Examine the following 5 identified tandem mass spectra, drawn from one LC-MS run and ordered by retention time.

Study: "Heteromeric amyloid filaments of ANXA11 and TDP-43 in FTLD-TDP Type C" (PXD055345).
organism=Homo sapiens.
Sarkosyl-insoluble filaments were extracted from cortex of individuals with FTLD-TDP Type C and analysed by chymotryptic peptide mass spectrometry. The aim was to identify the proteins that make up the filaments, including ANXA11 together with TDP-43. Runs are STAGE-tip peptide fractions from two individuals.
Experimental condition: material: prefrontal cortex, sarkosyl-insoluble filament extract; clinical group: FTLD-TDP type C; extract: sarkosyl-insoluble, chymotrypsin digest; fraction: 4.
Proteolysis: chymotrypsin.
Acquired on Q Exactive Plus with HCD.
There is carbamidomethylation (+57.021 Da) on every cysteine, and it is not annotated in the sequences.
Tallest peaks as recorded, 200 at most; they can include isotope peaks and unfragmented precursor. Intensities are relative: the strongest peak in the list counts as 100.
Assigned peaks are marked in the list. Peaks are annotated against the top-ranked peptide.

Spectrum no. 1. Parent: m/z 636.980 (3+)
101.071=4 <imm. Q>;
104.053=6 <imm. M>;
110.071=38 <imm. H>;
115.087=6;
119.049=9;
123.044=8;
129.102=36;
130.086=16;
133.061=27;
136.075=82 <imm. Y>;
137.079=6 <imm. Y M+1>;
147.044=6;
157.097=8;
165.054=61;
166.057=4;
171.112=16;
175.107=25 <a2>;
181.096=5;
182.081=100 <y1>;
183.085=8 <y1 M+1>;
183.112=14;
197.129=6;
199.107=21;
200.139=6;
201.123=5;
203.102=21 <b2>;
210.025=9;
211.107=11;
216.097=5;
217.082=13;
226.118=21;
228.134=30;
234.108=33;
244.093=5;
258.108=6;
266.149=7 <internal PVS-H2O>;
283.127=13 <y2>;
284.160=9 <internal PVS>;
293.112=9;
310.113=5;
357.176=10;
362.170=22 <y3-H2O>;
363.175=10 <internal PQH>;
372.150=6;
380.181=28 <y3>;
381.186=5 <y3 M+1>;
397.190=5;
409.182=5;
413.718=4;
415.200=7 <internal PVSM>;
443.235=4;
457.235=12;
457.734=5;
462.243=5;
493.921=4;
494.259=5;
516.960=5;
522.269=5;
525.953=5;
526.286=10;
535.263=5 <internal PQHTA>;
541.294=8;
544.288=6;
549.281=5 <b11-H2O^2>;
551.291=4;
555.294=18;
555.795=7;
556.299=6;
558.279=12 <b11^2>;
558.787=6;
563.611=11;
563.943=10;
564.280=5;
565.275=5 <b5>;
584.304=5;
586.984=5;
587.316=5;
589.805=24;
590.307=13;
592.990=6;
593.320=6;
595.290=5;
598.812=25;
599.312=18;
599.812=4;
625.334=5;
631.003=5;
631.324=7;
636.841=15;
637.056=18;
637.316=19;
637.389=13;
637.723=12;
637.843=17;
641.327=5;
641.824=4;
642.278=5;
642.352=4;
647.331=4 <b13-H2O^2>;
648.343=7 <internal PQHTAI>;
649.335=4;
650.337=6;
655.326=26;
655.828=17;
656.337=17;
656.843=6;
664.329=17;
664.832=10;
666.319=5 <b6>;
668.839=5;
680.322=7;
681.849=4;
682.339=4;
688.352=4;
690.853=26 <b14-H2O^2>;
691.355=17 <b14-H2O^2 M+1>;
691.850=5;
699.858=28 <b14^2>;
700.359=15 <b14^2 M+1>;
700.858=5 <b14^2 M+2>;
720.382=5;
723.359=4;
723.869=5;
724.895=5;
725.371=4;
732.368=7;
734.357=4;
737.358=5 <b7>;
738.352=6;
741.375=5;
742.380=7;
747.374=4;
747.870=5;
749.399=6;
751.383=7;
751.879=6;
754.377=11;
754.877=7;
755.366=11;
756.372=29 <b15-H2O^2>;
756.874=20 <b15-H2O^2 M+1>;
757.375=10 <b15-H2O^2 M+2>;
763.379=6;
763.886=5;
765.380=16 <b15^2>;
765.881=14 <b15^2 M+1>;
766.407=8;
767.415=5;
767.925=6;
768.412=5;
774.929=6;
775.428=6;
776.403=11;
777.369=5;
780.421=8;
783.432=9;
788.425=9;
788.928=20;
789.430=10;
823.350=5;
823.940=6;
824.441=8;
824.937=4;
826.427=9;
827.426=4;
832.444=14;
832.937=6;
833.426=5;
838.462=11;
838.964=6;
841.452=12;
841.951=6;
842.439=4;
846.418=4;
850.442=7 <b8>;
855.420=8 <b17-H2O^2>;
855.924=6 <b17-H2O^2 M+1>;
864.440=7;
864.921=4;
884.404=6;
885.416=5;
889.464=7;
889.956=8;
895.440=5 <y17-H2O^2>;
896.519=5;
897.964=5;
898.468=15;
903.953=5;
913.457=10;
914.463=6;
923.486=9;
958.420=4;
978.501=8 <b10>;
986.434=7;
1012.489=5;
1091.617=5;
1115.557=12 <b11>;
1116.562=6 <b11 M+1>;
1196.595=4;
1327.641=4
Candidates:
* TTPQHTAIGAHPVSMPTY | probable, 90%
Share of listed intensity explained: 32%
Taxon: Homo sapiens

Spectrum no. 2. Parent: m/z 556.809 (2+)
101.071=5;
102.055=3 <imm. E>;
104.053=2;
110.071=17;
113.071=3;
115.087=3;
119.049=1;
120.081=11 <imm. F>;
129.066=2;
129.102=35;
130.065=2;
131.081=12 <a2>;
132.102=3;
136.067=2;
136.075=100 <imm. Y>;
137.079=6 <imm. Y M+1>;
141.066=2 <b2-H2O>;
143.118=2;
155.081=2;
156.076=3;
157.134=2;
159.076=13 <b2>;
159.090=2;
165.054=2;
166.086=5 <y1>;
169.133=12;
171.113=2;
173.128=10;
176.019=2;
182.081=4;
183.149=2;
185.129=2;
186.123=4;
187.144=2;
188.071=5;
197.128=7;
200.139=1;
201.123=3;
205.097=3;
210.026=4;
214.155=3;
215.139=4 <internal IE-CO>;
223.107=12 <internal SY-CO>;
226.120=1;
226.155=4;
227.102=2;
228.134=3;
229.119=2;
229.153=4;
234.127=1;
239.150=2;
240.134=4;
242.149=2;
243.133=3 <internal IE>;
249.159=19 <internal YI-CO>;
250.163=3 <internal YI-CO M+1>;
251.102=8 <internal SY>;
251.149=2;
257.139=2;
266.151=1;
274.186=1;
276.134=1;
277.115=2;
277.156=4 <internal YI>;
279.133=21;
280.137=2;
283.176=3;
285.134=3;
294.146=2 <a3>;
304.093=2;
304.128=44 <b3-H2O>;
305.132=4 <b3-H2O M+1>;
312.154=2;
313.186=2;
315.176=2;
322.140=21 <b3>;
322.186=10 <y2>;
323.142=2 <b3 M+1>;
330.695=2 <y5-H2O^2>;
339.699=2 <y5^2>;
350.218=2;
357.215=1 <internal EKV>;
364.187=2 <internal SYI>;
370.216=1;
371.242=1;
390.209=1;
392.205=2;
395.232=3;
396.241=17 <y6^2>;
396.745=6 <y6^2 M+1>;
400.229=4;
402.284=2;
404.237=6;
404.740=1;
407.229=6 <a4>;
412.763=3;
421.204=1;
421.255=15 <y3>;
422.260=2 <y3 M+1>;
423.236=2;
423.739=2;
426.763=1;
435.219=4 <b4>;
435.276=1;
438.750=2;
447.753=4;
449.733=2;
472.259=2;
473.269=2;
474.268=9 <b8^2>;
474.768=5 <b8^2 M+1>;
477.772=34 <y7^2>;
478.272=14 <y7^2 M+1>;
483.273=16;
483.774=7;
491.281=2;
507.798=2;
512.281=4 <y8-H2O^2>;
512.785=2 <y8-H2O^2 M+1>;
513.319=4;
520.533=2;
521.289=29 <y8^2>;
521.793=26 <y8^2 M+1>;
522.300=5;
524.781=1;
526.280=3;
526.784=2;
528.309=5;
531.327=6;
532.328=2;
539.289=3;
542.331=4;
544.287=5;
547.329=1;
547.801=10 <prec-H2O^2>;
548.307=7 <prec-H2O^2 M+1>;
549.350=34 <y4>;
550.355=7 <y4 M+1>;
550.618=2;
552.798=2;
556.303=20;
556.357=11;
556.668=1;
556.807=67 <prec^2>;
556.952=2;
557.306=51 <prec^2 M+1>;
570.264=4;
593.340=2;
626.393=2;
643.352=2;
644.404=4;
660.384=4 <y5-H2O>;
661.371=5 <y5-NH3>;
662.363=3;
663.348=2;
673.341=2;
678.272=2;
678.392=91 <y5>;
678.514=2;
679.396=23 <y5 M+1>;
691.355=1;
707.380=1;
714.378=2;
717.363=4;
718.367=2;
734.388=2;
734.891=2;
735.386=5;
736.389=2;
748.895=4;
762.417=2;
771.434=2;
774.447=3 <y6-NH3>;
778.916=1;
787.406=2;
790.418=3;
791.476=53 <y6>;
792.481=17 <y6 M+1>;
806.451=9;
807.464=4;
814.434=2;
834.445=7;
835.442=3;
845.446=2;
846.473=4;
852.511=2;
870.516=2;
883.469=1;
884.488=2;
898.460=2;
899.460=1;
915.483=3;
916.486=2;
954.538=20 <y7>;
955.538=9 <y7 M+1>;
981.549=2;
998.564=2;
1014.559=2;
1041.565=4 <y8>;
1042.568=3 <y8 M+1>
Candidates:
* ASYIEKVRF | secure, 99%
Share of listed intensity explained: 64%
Taxon: Homo sapiens

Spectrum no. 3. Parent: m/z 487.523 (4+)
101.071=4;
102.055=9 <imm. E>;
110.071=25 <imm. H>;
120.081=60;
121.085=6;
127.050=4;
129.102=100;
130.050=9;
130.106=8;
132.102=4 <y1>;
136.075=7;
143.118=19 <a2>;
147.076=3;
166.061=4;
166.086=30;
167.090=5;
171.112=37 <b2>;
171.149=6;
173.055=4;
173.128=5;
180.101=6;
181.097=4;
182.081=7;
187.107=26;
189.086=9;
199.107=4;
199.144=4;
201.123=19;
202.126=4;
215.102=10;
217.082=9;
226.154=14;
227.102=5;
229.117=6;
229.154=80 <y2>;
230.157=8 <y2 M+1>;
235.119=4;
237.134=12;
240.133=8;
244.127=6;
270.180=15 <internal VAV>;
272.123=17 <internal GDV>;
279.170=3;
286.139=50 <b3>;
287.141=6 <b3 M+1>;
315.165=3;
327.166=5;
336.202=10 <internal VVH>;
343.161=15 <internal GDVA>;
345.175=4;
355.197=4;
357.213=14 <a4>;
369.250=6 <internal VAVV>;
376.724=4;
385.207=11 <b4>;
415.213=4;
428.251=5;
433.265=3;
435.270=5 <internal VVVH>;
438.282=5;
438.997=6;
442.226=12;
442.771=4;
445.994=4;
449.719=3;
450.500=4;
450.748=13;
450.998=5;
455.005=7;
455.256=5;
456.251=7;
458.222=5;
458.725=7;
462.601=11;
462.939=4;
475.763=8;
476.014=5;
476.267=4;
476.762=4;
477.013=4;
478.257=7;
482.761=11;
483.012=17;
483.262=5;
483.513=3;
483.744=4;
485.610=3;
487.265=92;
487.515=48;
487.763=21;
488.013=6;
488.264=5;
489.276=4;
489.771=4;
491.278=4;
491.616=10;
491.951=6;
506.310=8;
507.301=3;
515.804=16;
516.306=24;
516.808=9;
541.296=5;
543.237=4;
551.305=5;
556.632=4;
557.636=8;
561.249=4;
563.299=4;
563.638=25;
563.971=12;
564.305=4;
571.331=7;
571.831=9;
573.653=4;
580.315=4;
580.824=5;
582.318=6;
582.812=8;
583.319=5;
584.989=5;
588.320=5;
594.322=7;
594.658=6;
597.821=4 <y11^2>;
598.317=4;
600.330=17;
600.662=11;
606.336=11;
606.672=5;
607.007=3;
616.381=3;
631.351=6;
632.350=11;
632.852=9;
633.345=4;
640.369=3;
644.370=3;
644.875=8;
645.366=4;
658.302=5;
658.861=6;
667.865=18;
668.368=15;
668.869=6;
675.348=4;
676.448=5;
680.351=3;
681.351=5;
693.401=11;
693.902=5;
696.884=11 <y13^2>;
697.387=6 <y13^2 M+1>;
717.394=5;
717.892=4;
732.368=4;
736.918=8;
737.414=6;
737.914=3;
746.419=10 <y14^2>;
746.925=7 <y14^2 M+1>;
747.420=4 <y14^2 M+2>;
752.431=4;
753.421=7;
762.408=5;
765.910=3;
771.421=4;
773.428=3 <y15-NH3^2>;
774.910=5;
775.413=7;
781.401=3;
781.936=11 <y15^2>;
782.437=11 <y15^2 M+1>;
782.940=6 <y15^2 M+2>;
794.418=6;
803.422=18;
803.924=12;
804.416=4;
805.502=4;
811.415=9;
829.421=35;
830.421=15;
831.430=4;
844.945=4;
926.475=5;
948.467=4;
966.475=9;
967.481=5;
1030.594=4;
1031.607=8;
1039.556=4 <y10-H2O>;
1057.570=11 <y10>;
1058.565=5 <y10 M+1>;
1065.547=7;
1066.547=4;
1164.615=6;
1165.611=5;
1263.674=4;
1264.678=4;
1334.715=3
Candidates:
* LGDVAVVVHPGKKEMGTPL | probable, 90%
Share of listed intensity explained: 23%
Taxon: Homo sapiens

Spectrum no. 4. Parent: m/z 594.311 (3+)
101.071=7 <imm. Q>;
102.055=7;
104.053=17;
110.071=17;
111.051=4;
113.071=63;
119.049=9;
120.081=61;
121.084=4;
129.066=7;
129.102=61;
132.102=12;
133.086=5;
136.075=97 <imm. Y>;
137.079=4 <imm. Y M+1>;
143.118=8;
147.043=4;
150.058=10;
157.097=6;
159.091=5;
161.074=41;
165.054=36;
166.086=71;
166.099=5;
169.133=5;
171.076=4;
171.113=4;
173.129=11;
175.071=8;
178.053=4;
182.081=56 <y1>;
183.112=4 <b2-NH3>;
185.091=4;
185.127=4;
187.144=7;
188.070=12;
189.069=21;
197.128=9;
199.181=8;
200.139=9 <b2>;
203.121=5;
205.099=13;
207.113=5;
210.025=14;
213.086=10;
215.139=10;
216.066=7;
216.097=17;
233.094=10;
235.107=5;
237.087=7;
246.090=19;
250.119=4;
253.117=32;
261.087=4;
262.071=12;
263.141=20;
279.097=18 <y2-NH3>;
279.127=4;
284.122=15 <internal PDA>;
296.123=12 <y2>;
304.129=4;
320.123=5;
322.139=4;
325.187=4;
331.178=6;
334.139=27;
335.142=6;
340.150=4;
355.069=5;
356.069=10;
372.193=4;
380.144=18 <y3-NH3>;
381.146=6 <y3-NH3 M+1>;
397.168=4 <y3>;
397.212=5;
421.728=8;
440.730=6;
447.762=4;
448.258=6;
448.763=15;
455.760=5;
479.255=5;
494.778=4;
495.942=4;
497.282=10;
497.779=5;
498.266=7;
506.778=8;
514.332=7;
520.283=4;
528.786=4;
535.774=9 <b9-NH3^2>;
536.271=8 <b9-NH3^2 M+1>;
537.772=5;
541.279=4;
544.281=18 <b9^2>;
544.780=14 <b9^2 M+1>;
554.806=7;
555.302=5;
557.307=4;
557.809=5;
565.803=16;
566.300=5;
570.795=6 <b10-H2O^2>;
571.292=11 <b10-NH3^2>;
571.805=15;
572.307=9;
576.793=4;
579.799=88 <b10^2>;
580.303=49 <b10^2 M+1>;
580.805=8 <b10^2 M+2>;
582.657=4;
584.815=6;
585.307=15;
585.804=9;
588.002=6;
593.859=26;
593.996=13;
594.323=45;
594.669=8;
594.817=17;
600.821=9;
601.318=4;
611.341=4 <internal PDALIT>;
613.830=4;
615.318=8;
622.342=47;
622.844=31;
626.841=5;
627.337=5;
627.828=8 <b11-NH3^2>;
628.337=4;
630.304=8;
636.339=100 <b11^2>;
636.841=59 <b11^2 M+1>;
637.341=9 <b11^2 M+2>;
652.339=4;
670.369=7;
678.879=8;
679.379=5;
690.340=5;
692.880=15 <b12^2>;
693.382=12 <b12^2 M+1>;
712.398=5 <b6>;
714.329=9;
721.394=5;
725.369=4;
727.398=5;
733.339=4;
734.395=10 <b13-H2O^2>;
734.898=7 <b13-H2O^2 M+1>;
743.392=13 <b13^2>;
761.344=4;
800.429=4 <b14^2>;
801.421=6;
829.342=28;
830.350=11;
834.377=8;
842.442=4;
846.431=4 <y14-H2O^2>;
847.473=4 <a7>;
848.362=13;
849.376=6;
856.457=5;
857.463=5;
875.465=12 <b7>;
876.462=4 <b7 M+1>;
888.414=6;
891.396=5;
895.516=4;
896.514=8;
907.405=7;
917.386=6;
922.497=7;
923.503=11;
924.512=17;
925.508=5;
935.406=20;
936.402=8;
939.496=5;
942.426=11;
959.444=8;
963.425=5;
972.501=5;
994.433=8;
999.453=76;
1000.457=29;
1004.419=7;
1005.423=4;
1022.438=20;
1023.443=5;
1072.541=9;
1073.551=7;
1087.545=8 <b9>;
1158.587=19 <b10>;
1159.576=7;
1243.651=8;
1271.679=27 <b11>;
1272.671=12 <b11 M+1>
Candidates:
* AKLQRDYPDALITNY | secure, 99%
Share of listed intensity explained: 31%
Taxon: Homo sapiens

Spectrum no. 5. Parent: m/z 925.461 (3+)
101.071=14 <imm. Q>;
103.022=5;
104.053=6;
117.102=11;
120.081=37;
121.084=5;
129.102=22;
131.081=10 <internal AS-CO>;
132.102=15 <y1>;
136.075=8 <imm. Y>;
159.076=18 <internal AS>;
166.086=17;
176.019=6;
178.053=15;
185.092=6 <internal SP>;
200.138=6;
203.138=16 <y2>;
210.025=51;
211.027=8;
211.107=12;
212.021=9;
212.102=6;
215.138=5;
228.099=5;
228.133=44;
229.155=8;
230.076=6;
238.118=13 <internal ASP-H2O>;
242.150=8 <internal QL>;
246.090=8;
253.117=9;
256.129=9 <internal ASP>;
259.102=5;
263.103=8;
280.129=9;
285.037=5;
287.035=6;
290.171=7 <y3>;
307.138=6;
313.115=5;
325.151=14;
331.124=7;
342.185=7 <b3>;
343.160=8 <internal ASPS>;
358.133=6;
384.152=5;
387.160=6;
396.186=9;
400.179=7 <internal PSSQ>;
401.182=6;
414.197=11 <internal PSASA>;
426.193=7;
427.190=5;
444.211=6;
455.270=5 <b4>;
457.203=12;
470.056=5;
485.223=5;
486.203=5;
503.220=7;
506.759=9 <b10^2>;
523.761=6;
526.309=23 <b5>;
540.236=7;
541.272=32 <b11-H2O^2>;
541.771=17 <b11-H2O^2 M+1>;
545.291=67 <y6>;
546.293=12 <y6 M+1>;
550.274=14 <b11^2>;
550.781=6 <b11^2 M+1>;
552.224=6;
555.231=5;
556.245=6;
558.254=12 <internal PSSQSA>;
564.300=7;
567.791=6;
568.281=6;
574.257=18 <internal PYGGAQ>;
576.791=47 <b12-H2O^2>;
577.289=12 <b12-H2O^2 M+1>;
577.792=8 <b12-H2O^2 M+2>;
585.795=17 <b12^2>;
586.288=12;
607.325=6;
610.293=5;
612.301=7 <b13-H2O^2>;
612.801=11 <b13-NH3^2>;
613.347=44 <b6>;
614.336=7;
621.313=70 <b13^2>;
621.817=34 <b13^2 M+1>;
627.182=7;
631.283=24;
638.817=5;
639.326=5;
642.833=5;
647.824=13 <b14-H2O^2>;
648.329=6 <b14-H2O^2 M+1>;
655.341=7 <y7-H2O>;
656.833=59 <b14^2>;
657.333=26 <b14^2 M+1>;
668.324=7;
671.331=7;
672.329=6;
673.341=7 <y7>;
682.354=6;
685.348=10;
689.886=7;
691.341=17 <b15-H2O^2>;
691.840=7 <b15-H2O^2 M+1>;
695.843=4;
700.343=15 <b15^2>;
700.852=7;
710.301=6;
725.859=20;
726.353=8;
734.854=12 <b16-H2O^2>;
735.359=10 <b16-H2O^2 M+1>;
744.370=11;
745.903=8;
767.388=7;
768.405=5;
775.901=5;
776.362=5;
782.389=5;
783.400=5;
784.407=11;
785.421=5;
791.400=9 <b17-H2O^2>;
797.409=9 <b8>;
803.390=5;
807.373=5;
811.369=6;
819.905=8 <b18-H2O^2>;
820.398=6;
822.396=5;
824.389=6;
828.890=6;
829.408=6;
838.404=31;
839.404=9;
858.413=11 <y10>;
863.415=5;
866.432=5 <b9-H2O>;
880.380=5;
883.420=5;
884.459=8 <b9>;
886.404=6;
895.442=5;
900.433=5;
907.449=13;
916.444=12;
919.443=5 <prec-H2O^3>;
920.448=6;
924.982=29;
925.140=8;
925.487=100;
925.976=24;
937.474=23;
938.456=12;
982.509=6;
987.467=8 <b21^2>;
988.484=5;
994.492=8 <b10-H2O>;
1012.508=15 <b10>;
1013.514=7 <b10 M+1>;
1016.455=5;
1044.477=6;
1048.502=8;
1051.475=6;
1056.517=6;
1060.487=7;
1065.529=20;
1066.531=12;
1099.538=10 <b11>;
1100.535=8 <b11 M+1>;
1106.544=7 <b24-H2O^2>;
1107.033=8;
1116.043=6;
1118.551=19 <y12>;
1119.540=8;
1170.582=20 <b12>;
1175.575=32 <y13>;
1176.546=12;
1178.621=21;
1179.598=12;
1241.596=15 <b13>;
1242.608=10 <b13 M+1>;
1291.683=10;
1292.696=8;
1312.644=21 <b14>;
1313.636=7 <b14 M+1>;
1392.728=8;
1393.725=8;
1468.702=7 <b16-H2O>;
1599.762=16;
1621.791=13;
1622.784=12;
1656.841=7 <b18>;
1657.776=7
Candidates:
* RGQLASPSSQSAAASSLGPYGGAQPSASAL | secure, 99%
Share of listed intensity explained: 45%
Taxon: Homo sapiens